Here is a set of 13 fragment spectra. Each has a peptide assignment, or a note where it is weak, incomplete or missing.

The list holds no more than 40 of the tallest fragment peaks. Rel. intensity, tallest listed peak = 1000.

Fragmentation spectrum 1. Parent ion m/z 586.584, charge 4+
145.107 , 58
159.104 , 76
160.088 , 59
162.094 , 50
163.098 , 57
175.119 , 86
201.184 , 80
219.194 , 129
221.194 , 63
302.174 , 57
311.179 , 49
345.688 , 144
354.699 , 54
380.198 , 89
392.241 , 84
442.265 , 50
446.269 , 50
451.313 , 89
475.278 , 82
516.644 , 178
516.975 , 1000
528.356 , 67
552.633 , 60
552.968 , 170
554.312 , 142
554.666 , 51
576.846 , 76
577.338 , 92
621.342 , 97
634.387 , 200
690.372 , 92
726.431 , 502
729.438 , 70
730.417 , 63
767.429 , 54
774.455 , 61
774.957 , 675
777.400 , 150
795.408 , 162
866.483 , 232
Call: [iTRAQ8plex]-STQSSPPSPDK[iTRAQ8plex]ATK[iTRAQ8plex], probability 0.99
Precursor neutral mass: 2342.307 Da
Order not fixed by the main ion series: T2-Q3, P7-S8, P9-D10, K11-T13
Interpreted peaks:
- y9^3, 516.98
- y9^2, 774.96
- y8^2, 726.43
- y6^2, 634.39
- b5, 795.41
- b5-H2O, 777.40
- b3, 621.34
- b4-H2O, 690.37
- y1, 451.31
- b1, 392.24
- b2-H2O, 475.28
- y4^2, 528.36

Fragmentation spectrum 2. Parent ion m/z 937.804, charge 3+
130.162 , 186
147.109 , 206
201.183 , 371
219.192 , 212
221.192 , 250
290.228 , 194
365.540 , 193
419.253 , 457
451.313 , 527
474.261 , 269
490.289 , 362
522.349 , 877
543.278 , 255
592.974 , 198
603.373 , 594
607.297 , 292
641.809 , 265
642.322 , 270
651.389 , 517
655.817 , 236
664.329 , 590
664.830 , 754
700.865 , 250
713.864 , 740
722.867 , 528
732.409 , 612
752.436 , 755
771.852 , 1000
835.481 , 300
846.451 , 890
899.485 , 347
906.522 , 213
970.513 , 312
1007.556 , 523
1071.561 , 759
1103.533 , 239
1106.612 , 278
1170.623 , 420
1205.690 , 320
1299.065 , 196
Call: [iTRAQ8plex]-NALENTS[Phospho]SAGNVVVTAM[Oxidation]TEAK[iTRAQ8plex], probability 0.55 / [iTRAQ8plex]-NALENTSS[Phospho]AGNVVVTAM[Oxidation]TEAK[iTRAQ8plex], probability 0.30 / [iTRAQ8plex]-NALENT[Phospho]SSAGNVVVTAM[Oxidation]TEAK[iTRAQ8plex], probability 0.15
Precursor neutral mass: 2810.390 Da
Interpreted peaks, taking the likeliest candidate:
- b5, 846.45
- y2, 522.35
- y7, 1071.56
- y4, 752.44
- b4, 732.41
- b3, 603.37
- y1, 451.31
- y7-CH4SO, 1007.56
- y3, 651.39
- b1, 419.25
- y8, 1170.62
- b2, 490.29
- y5, 899.49
- y9-CH4SO, 1205.69
- y6, 970.51
- b8-H3PO4, 1103.53

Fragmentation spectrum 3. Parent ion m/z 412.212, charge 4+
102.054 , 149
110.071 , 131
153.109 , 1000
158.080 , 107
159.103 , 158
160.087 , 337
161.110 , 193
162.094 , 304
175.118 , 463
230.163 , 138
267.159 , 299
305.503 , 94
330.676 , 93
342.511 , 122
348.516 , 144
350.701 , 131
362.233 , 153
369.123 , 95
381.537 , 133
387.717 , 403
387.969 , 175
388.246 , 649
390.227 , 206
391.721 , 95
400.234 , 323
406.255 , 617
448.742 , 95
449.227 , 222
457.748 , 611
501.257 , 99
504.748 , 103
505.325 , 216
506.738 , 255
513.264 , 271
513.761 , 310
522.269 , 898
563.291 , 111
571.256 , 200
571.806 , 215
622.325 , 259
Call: [iTRAQ8plex]-TVEDVGRS[Phospho]SRR, probability 0.95 / [iTRAQ8plex]-TVEDVGRSS[Phospho]RR, probability 0.05
Precursor neutral mass: 1644.819 Da
Order not fixed by the main ion series: V5-R10
Interpreted peaks, taking the likeliest candidate:
- y9-H3PO4^2, 522.27
- b1, 406.26
- y8-H3PO4^2, 457.75
- y1, 175.12
- precursor-H3PO4^4, 387.72
- y3-H2O, 400.23
- y8^2, 506.74
- y7^2, 449.23
- b2, 505.33
- y10-H3PO4^2, 571.81
- y9^2, 571.26
- precursor-H3PO4^4 iso1, 387.97
- imm E, 102.05
- y6-H3PO4^2, 350.70

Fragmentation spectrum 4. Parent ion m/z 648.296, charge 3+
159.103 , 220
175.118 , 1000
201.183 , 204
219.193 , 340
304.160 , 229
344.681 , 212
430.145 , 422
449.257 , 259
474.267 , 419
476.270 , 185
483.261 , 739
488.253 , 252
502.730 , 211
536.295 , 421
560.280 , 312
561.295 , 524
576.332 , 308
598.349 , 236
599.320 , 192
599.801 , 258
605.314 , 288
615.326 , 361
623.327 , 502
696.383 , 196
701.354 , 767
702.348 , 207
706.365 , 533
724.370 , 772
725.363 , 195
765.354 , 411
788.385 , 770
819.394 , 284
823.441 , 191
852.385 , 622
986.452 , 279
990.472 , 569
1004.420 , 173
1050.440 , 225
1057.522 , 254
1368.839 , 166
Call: [iTRAQ8plex]-SGSSTVS[Phospho]TSGM[Oxidation]SGLER, probability 0.90 / [iTRAQ8plex]-SGSSTVST[Phospho]SGM[Oxidation]SGLER, probability 0.10
Precursor neutral mass: 1941.866 Da
Order not fixed by the main ion series: S1-S3, S7-T8, G10-M11, G13-L14
Interpreted peaks, taking the likeliest candidate:
- y1, 175.12
- b5, 724.37
- y8-CH4SO, 788.39
- y7-CH4SO, 701.35
- y8, 852.39
- b5-H2O, 706.37
- y5, 561.30
- b4, 623.33
- b3, 536.30
- y4, 474.27
- y7, 765.35
- b4-H2O, 605.31
- y2, 304.16
- a5, 696.38
- b6, 823.44

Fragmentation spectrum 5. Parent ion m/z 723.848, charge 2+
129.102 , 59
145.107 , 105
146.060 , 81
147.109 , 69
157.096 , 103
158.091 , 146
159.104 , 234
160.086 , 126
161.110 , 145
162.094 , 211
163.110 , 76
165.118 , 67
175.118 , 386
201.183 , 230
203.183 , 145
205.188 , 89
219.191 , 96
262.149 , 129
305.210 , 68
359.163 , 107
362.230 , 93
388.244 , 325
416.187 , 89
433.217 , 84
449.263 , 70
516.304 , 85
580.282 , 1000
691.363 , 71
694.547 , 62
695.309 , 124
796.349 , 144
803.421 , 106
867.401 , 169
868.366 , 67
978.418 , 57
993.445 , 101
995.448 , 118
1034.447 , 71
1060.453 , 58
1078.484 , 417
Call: [iTRAQ8plex]-M[Oxidation]QATDFGNSR, probability 0.99
Precursor neutral mass: 1445.681 Da
Order not fixed by the main ion series: Q2-A3, G7-N8
Interpreted peaks:
- y5, 580.28
- y1, 175.12
- b5, 867.40
- y1-NH3, 158.09
- y7, 796.35
- y2, 262.15
- y6, 695.31
- y9, 995.45
- y3-NH3, 359.16
- b5-CH4SO, 803.42
- y4-NH3, 416.19
- b2-CH4SO, 516.30
- y4, 433.22
- cleaved tag, 305.21
- y9-NH3, 978.42

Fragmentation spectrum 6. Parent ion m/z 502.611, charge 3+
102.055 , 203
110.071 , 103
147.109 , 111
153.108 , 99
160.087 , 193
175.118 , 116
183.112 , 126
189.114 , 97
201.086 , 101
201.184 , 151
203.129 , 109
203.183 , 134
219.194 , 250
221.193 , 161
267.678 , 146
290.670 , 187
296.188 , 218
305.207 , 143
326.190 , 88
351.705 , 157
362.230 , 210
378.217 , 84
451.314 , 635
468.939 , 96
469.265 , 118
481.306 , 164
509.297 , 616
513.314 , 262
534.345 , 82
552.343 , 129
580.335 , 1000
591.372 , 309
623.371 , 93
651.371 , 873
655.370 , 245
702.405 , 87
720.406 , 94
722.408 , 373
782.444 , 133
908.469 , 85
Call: [iTRAQ8plex]-GFAAAEGM[Oxidation]K[iTRAQ8plex], probability 0.99
Precursor neutral mass: 1504.811 Da
Order not fixed by the main ion series: none
Interpreted peaks:
- b3, 580.34
- b4, 651.37
- y1, 451.31
- b2, 509.30
- b5, 722.41
- y3-CH4SO, 591.37
- y3, 655.37
- b1, 362.23
- imm E, 102.06
- a2, 481.31
- a3, 552.34
- int. AE, 201.09
- b7, 908.47

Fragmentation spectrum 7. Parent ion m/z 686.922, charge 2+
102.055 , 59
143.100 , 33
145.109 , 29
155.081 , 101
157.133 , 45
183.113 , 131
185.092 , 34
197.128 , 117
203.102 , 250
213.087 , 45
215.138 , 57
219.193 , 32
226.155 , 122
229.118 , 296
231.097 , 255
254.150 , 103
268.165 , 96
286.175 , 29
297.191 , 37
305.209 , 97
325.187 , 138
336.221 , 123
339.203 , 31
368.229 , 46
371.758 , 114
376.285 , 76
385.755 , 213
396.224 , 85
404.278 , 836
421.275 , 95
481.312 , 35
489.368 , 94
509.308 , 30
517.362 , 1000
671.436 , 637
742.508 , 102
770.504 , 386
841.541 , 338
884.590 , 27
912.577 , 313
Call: [iTRAQ8plex]-VLPGVAALTEV, probability 0.99
Precursor neutral mass: 1371.829 Da
Order not fixed by the main ion series: P3-G4, L8-V11
Interpreted peaks:
- b2, 517.36
- b1, 404.28
- b4, 671.44
- b5, 770.50
- b6, 841.54
- b7, 912.58
- y2-H2O, 229.12
- int. TE, 231.10
- int. TE-CO, 203.10
- int. PGVA, 325.19
- int. LT-H2O, 197.13
- int. PGV, 254.15
- a5, 742.51
- int. PG, 155.08
- cleaved tag, 305.21
- int. LPG, 268.17
- a2, 489.37
- int. PGVAA, 396.22
- a1, 376.29
- imm E, 102.06
- int. LT, 215.14
- int. TE-H2O, 213.09
- int. PGVAAL, 509.31
- int. ALT, 286.18

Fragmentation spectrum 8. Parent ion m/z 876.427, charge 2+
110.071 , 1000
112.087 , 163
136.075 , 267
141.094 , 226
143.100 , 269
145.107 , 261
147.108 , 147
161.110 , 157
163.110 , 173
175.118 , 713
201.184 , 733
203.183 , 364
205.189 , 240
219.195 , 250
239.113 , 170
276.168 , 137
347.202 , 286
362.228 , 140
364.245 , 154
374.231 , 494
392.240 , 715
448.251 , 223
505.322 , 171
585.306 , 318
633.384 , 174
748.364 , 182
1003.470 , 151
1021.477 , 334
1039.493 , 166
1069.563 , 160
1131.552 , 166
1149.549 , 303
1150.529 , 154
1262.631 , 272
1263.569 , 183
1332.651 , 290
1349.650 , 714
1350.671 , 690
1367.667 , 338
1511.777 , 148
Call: [iTRAQ8plex]-SLQGS[Phospho]FYHTATR, probability 0.99
Precursor neutral mass: 1750.839 Da
Order not fixed by the main ion series: G4-F6
Interpreted peaks:
- imm H, 110.07
- b1, 392.24
- y1, 175.12
- y9-H3PO4, 1021.48
- y5, 585.31
- b7-H2O, 1149.55
- y3, 347.20
- y11-H3PO4, 1262.63
- imm Y, 136.08
- y4, 448.25
- y6, 748.36
- b3, 633.38
- b2, 505.32
- int. HT, 239.11
- imm R-NH3, 112.09
- b7-H3PO4, 1069.56
- b7-NH3, 1150.53
- a1, 364.25
- y2, 276.17

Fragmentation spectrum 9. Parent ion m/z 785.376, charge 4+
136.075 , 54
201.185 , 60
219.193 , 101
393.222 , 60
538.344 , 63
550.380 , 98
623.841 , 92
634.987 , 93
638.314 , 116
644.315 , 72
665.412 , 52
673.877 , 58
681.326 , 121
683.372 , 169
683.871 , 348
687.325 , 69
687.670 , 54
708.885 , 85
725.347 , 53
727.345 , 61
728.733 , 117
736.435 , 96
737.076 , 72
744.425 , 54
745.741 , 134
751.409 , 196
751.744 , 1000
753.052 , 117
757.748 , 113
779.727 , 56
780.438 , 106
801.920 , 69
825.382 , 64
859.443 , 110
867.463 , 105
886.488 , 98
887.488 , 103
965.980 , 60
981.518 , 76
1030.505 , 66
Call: [iTRAQ8plex]-ITEHPNLHVAADDGS[Phospho]SENSDDK[iTRAQ8plex]V, probability 0.50 / [iTRAQ8plex]-ITEHPNLHVAADDGSS[Phospho]ENSDDK[iTRAQ8plex]V, probability 0.50
Precursor neutral mass: 3137.475 Da
Interpreted peaks, taking the likeliest candidate:
- b13^2, 859.44
- y4, 780.44
- y5, 867.46
- y2, 550.38
- b8^2, 623.84
- b10^2, 708.89
- y6, 981.52
- b12^2, 801.92
- b17-H3PO4^2, 1030.51
- b16-H3PO4^2, 965.98
- b4^2, 393.22
- b11^2, 744.43
- y3, 665.41

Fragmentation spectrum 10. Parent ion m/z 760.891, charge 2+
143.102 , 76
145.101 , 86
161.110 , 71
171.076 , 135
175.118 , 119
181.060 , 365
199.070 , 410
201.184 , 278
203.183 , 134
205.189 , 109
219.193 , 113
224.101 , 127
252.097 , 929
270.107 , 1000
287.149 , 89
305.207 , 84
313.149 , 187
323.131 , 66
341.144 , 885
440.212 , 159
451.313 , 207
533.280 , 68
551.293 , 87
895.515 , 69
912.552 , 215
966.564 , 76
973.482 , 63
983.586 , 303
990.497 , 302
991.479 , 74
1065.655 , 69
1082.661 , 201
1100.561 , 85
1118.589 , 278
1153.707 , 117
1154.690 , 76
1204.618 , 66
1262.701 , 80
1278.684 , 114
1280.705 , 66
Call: [Acetyl]-SS[Phospho]AAVAGTFRK[iTRAQ8plex], probability 0.50 / [Acetyl]-S[Phospho]SAAVAGTFRK[iTRAQ8plex], probability 0.50
Precursor neutral mass: 1519.767 Da
Interpreted peaks, taking the likeliest candidate:
- b3-H3PO4, 270.11
- b4-H3PO4, 341.14
- b2-H3PO4, 199.07
- y6, 983.59
- y5, 912.55
- y1, 451.31
- y7, 1082.66
- b5-H3PO4, 440.21
- y8, 1153.71
- y6-NH3, 966.56
- y7-NH3, 1065.66
- y5-NH3, 895.52

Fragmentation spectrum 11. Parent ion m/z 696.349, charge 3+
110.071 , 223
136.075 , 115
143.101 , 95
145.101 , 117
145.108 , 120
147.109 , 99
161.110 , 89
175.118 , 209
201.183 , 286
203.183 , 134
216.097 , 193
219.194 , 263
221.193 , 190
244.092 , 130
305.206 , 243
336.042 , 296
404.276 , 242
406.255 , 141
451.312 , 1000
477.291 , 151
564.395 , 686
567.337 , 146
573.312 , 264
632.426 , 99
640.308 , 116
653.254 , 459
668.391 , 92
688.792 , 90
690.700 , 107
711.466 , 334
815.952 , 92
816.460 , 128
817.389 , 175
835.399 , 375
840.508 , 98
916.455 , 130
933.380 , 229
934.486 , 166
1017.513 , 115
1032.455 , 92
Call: [iTRAQ8plex]-TASS[Phospho]SDVTNEFLK[iTRAQ8plex], probability 0.40 / [iTRAQ8plex]-TAS[Phospho]SSDVTNEFLK[iTRAQ8plex], probability 0.30 / [iTRAQ8plex]-TASSS[Phospho]DVTNEFLK[iTRAQ8plex], probability 0.30
Precursor neutral mass: 2086.025 Da
Interpreted peaks, taking the likeliest candidate:
- y1, 451.31
- y2, 564.40
- b6-H3PO4, 835.40
- y3, 711.47
- b6, 933.38
- b7-H3PO4, 934.49
- b2, 477.29
- b1, 406.26
- y4, 840.51
- b7, 1032.46

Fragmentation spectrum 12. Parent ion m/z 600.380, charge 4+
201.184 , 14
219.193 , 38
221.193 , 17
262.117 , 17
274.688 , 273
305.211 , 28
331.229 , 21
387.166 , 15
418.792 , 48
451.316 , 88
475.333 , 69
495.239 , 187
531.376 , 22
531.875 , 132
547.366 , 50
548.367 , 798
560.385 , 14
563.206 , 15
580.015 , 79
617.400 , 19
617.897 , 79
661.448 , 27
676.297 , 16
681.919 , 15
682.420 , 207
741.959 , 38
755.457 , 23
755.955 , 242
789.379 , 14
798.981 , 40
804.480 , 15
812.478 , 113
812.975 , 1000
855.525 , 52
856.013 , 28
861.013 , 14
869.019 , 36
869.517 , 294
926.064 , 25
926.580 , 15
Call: [iTRAQ8plex]-K[iTRAQ8plex]VLIGDEFNLLPK[iTRAQ8plex], probability 0.99
Precursor neutral mass: 2397.491 Da
Order not fixed by the main ion series: K1-V2
Interpreted peaks:
- b9^2, 812.98
- y2, 548.37
- b10^2, 869.52
- y2^2, 274.69
- b8^2, 755.96
- b7^2, 682.42
- b4^2, 531.88
- y1, 451.32
- b6^2, 617.90
- b3^2, 475.33
- b2^2, 418.79
- cleaved tag, 305.21
- y3, 661.45
- b11^2, 926.06
- y3^2, 331.23
- int. FN, 262.12
- b5^2, 560.39

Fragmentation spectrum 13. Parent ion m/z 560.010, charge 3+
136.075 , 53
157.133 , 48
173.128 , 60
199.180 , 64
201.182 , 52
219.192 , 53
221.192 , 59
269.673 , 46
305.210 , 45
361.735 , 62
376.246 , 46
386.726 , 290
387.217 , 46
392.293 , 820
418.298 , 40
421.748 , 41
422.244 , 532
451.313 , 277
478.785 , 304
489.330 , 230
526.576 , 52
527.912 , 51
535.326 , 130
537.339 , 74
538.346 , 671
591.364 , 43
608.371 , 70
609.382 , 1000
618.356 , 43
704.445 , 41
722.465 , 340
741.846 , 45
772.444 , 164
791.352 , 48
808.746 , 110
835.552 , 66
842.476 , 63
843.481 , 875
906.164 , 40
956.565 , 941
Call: [iTRAQ8plex]-ALPEGALIASK[iTRAQ8plex], probability 0.90
Precursor neutral mass: 1677.008 Da
Order not fixed by the main ion series: P3-G5
Interpreted peaks:
- y3, 609.38
- b7, 956.57
- b6, 843.48
- y2, 538.35
- y4, 722.47
- y1, 451.31
- b2, 489.33
- b5, 772.44
- y5, 835.55
- y4^2, 361.74
- y2^2, 269.67
- b1, 376.25
- cleaved tag, 305.21

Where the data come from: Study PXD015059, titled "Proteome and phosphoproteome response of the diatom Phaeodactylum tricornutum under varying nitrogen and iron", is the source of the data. The sample under study is from Phaeodactylum tricornutum. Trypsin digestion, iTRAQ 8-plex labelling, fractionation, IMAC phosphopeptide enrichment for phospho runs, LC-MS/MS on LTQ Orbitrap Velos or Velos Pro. Proteolysis was carried out with trypsin. Instrument used: LTQ Orbitrap Velos.